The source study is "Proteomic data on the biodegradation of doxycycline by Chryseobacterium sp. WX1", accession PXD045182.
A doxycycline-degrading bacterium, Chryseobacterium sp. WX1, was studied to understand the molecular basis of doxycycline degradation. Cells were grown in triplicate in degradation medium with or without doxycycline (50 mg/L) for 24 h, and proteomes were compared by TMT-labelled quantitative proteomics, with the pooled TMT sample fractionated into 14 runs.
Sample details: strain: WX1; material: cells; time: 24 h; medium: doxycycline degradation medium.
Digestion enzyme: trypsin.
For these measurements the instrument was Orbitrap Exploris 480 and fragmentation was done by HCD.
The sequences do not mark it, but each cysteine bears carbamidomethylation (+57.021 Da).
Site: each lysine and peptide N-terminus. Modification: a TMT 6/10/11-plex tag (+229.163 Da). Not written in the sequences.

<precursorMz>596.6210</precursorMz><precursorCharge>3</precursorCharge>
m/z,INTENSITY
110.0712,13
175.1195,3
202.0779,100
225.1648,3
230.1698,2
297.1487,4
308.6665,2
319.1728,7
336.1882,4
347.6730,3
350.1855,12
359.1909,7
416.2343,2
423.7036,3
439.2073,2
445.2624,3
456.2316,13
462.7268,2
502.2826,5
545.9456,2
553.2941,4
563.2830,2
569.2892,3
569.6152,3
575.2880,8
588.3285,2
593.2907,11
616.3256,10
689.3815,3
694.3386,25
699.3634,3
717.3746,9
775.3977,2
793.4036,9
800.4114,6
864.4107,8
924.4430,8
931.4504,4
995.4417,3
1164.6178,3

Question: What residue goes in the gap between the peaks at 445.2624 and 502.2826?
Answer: Taking the difference yields 57.0202, in agreement with glycine (G), residue mass 57.0215.

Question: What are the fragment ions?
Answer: [(175.1195, "y1 +R"), (319.1728, "y3 +GS"), (456.2316, "y4 +H"), (593.2907, "y5 +H"), (297.1487, "y5(2+)"), (694.3386, "y6 +T"), (347.6730, "y6(2+)"), (793.4036, "y7 +V"), (924.4430, "y8 +M"), (462.7268, "y8(2+)"), (445.2624, "b2 +NT"), (502.2826, "b3 +G"), (616.3256, "b4 +N"), (717.3746, "b5 +T"), (864.4107, "b6 +M(ox)"), (995.4417, "b7 +M"), (439.2073, "y4-NH3"), (775.3977, "y7-H2O"), (699.3634, "b5-H2O"), (800.4114, "b6-CH4SO"), (931.4504, "b7-CH4SO"), (588.3285, "a4"), (689.3815, "a5"), (575.2880, "prec-CH4SO(3+)"), (110.0712, "imm(H)"), (230.1698, "tag ion")]

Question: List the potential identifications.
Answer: NTGNTM(ox)MVTHHGSR (99%)